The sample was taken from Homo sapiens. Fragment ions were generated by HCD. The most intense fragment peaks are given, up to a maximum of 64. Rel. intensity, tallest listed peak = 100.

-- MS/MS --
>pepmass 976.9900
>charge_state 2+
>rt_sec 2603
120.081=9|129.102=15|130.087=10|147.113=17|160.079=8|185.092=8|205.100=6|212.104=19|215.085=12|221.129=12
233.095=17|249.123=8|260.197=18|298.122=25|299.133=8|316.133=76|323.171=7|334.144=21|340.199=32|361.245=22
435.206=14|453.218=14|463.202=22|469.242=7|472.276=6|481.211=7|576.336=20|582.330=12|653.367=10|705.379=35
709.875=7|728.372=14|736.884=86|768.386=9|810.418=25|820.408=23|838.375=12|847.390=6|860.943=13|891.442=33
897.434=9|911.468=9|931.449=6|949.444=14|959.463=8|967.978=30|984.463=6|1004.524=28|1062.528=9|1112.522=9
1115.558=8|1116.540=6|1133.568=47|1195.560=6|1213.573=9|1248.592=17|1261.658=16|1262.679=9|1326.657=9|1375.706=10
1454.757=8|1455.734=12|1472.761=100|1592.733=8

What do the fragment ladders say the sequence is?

With m/z 976.9900 and charge 2+, the precursor has a neutral mass of 1951.965 Da.

We read the y series from the C-terminus, starting from water plus a proton (19.018):
y1 147.113: +128.095 = K
y2 260.197: +113.084 = L/I
y3 361.245: +101.048 = T
y5 576.336: +215.091 = possibly N + T, or Q + S (order not shown)
y6 705.379: +129.043 = E
y? 891.442: +186.063 = possibly W, or A + D, or E + G (order not shown)
y? 1004.524: +113.082 = L/I
y? 1261.658: +257.134 = possibly A + W, or E + K, or R + T (order not shown)
y? 1375.706: +114.048 = N
y? 1472.761: +97.055 = P
Interval from the last y ion to the full peptide (MH+): 480.21 = a stretch of undetermined residues

b ions, from the N-terminus, starting at a proton (1.007):
b2 233.095: +232.088 = possibly M + T (order not shown)
b3 334.144: +101.049 = T
b4 481.211: +147.067 = F
b? 820.408: +339.197 = a stretch of undetermined residues
b? 949.444: +129.036 = E
b? 1062.528: +113.084 = L/I
b? 1133.568: +71.040 = A
b? 1248.592: +115.024 = D
b? 1592.733: +344.141 = a stretch of undetermined residues
From the last b ion to the whole peptide (MH+, less water): 342.23 = a stretch of undetermined residues

b 820.408 plus y 1261.658 differs from the neutral mass plus two protons by 128.09 = K

These singly charged ions give only part of the sequence: <232.088>TFPNKELADE<215.091>TLK. Any L could be I.

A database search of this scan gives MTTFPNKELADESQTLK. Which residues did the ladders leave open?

- MT: calculated 232.088, observed 232.088
- SQ: calculated 215.091, observed 215.091
Whole peptide: calculated 1951.956 Da, measured 1951.965.

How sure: 99%
Explained peaks: y1 at 147.113, y2 at 260.197, y3 at 361.245, y5 at 576.336, y6 at 705.379, y8 at 891.442, y9 at 1004.524, y11 at 1261.658, y12 at 1375.706, y13 at 1472.761, y13++ at 736.884, y14++ at 810.418, y15++ at 860.943, y16++ at 911.468, b2 at 233.095, b3 at 334.144, b4 at 481.211, b7 at 820.408, b8 at 949.444, b9 at 1062.528, b10 at 1133.568, b11 at 1248.592, b14 at 1592.733, b15++ at 847.390, y1-H2O at 129.102, y1-NH3 at 130.087, y4-NH3 at 472.276, y13-H2O at 1454.757, y13-NH3 at 1455.734, y13-NH3++ at 728.372, b2-H2O at 215.085, b3-H2O at 316.133, b4-H2O at 463.202, b10-H2O at 1115.558, b10-NH3 at 1116.540, a2 at 205.100, a4 at 453.218, parent-H2O++ at 967.978, int PN at 212.104, int TF-CO at 221.129, int TF at 249.123, int PNK at 340.199, int PNKE at 469.242, F immonium at 120.081